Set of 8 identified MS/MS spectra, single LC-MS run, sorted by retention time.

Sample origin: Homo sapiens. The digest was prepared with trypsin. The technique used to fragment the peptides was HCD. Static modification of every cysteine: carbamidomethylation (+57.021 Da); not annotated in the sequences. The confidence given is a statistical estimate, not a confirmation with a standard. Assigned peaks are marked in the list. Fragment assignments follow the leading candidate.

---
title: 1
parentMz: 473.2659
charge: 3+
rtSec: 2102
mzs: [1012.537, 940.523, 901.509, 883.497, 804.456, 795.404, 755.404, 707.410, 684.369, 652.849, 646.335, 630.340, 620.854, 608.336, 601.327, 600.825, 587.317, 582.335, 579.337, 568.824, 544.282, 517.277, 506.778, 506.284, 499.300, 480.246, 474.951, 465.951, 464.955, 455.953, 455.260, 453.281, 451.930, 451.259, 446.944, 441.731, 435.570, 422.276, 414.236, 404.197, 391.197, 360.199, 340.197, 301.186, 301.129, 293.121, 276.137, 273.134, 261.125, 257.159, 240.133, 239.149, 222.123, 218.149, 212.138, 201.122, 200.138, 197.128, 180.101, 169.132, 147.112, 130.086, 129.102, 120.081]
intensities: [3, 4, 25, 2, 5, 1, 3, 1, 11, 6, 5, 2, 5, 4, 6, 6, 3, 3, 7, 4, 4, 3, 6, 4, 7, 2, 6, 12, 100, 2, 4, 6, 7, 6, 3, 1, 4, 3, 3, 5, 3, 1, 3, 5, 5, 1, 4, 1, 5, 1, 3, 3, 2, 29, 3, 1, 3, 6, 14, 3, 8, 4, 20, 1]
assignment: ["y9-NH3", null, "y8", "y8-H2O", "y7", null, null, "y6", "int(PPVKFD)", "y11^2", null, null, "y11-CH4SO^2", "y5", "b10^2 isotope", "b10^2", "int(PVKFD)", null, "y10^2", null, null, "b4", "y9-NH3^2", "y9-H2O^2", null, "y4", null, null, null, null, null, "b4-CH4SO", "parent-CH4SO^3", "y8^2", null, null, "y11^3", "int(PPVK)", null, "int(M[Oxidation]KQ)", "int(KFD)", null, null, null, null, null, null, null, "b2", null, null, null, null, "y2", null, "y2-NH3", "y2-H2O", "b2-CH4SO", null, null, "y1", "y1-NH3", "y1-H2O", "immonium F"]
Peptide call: IM[Oxidation]KQPPVKFDAK
Conf.: confident, 99%
Alternatives: none close
Formula: C65H108N16O17S | Mass error: -2.8 ppm | Bond coverage: 9 of 11

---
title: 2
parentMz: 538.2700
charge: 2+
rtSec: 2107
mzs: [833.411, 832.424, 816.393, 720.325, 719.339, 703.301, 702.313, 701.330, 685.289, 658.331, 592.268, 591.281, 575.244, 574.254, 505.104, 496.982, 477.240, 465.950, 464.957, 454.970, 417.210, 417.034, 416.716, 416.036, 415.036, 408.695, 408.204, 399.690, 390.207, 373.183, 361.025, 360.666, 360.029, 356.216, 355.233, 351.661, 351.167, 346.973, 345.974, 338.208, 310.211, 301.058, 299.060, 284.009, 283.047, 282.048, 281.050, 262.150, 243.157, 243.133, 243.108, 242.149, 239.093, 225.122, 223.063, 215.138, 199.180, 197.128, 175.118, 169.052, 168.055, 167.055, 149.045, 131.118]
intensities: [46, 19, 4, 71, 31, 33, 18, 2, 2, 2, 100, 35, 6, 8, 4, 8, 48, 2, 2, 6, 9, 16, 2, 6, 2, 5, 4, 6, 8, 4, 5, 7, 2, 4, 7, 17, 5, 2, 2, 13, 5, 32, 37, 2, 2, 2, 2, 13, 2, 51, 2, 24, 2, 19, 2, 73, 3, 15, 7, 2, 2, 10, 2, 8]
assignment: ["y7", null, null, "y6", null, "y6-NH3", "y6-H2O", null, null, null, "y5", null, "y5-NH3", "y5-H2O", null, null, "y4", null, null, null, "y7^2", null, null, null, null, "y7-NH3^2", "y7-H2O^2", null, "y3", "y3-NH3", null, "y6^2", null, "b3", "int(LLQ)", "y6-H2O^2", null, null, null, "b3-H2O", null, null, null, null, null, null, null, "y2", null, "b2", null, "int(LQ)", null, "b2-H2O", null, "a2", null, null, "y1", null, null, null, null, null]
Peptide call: ELLQN[Deamidated]SQSR
Conf.: fairly confident, 95%
Alternatives: ELLQ[Deamidated]NSQSR - doubtful, 5%
Formula: C43H74N14O18 | Mass error: -4.7 ppm | Bond coverage: 7 of 8

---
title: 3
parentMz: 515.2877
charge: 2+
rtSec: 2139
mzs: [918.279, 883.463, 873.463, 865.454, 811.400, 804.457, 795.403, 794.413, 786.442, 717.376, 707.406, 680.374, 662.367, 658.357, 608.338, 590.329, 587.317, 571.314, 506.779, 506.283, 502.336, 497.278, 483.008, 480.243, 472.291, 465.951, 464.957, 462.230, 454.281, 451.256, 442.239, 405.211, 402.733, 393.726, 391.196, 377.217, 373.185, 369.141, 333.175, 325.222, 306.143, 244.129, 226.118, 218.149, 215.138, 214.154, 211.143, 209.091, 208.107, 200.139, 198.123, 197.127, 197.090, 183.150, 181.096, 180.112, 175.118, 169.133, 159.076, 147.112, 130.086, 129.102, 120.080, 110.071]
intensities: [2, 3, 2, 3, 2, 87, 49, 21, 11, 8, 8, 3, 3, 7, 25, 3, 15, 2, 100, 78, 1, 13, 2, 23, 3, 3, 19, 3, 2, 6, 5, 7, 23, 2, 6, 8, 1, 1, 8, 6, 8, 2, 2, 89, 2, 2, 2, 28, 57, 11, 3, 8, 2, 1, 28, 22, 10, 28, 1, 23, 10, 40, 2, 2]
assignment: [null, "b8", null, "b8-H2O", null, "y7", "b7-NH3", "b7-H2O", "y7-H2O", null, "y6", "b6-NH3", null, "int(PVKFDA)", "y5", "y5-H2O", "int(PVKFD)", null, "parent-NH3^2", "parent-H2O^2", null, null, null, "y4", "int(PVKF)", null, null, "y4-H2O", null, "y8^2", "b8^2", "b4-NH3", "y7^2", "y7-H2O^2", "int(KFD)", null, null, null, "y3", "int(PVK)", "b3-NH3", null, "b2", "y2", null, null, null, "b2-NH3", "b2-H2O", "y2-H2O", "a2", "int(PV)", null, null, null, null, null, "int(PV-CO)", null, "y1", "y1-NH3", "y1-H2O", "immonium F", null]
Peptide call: QPPVKFDAK
Conf.: confident, 99%
Alternatives: none close
Formula: C48H76N12O13 | Mass error: -4.5 ppm | Bond coverage: 8 of 8

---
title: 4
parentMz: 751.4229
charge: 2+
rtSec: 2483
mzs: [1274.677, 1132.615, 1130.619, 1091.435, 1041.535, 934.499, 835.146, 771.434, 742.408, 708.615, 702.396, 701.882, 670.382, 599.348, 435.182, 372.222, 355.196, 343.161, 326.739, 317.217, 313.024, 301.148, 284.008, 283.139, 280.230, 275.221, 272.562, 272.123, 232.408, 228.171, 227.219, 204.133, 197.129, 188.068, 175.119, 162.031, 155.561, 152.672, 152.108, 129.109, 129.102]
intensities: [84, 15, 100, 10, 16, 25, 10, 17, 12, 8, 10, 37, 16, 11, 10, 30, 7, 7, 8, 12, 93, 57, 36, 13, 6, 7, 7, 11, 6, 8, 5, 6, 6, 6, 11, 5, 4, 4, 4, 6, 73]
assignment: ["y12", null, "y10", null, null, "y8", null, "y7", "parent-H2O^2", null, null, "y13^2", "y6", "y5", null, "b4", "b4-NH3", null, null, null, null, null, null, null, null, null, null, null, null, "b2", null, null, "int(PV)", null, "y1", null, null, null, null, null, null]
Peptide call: VKGSPVYTAPEVVR
Conf.: confident, 99%
Alternatives: none close
Formula: C68H112N18O20 | Mass error: +0.8 ppm | Bond coverage: 8 of 13

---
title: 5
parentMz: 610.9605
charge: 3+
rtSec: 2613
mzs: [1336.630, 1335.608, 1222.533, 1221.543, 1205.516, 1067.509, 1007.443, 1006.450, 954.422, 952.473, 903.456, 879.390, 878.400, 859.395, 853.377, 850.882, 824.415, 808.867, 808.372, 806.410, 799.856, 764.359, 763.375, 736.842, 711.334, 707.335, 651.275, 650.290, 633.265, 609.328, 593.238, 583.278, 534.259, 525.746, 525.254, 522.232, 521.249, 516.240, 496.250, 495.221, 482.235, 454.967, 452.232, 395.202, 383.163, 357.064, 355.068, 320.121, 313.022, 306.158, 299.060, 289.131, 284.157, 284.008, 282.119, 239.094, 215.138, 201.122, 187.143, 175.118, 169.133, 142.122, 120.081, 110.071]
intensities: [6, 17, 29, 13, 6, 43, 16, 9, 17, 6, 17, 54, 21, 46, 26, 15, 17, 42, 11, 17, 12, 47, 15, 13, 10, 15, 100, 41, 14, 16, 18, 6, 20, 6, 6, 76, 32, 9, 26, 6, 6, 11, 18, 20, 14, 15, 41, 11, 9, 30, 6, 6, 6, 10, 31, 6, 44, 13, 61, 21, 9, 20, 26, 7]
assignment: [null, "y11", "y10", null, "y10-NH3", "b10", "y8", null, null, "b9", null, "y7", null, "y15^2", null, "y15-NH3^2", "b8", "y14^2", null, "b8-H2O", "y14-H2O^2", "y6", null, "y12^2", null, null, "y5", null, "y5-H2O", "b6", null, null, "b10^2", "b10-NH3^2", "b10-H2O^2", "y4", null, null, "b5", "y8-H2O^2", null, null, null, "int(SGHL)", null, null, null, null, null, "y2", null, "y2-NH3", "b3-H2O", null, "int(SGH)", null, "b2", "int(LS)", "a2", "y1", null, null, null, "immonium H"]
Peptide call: ITSGHLSQQDLESQ[Deamidated]MR
Conf.: confident, 99%
Alternatives: none close
Formula: C74H123N23O29S | Mass error: +1.0 ppm | Bond coverage: 12 of 15

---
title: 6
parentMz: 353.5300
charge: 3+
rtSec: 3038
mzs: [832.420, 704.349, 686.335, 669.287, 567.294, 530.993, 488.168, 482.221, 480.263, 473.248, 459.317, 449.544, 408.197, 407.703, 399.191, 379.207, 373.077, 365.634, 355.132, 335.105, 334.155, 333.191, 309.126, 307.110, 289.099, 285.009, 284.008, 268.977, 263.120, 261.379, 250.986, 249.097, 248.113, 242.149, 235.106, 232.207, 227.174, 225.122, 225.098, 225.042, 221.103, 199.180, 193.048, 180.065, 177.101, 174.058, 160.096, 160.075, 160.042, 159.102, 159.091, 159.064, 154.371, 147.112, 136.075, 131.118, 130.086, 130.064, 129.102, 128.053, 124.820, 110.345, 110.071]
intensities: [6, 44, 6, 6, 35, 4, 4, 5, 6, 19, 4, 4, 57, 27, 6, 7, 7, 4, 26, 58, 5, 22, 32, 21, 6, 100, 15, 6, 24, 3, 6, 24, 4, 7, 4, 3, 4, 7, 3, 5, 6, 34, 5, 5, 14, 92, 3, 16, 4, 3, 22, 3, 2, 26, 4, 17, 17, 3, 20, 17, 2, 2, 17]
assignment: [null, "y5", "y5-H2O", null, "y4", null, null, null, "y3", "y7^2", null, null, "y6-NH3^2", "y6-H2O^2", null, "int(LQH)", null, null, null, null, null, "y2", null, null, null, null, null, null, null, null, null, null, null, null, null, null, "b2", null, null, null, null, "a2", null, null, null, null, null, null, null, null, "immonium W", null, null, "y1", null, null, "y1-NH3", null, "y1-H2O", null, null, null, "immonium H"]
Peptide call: LLQHSFWK
Conf.: confident, 99%
Alternatives: none close
Formula: C52H75N13O11 | Mass error: -2.6 ppm | Bond coverage: 7 of 7

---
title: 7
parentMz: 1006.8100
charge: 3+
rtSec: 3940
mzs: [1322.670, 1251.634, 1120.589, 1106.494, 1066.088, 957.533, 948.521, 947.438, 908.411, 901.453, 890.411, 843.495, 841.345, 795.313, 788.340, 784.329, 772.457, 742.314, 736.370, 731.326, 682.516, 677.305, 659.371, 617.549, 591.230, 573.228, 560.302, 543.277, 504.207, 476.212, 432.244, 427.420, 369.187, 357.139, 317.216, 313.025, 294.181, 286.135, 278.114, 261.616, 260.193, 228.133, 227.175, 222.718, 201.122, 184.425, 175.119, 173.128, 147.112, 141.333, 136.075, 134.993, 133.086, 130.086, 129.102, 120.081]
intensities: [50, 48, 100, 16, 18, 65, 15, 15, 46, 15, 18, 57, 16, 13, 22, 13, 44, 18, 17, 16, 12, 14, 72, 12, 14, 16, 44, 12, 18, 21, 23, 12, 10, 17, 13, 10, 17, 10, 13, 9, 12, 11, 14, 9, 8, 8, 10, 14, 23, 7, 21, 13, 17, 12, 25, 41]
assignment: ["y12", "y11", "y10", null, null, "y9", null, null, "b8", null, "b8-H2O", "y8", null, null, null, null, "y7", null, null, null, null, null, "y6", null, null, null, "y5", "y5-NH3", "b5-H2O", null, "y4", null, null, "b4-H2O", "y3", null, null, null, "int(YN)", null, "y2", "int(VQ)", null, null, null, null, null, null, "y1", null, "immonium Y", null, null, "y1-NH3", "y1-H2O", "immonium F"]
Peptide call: ETSGFSWLGGSSEEQIAMYNALVQDGIK as its M+1 isotope
Conf.: fairly confident, 90%
Alternatives: none close
Formula: C132H201N33O46S | Bond coverage: 13 of 27

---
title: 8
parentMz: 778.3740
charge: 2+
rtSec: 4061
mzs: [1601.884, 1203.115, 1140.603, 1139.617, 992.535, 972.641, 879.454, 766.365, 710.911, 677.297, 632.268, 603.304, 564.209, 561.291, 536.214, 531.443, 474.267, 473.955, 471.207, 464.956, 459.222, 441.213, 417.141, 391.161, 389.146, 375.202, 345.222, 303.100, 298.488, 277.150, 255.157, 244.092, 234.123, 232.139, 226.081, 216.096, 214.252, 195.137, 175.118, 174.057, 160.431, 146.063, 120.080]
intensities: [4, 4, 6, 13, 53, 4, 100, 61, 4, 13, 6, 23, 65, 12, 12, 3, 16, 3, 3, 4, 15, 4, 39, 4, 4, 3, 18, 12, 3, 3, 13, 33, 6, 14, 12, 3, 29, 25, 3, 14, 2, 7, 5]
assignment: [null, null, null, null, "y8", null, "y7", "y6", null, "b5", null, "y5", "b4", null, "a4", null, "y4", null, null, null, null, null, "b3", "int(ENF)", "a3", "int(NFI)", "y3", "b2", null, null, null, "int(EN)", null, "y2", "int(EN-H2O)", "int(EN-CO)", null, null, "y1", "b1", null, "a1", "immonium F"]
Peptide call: [Acetyl]-MENFILYEEIGR
Conf.: confident, 99%
Alternatives: none close
Formula: C70H106N16O22S | Mass error: -3.5 ppm | Bond coverage: 11 of 11